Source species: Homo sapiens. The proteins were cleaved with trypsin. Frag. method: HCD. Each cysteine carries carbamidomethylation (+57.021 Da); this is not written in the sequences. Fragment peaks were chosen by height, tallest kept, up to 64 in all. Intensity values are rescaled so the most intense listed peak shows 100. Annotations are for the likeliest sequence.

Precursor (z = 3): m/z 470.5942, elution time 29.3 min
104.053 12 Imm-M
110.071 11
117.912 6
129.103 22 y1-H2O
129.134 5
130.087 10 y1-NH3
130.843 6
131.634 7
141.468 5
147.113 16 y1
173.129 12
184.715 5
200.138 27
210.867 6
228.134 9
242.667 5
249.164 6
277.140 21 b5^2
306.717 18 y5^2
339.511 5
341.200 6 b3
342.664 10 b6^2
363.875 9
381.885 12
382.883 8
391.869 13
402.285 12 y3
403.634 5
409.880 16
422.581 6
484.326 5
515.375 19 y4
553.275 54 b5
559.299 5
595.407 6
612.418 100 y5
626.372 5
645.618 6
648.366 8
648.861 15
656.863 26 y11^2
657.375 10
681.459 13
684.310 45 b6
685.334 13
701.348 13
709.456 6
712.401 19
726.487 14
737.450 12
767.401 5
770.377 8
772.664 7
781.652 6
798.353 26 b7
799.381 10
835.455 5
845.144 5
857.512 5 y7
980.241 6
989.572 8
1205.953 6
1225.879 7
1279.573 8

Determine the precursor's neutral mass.
1408.761 Da, calculated as (m/z − 1.00728) × 3.

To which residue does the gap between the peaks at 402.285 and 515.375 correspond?
Spacing 113.090 -> leucine or isoleucine (L/I), residue mass 113.084.

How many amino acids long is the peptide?
It contains 12 residues.

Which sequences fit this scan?
* PSRPDMNPIRVK: very strong, 99%

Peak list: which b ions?
b3, b5, b6 and b7.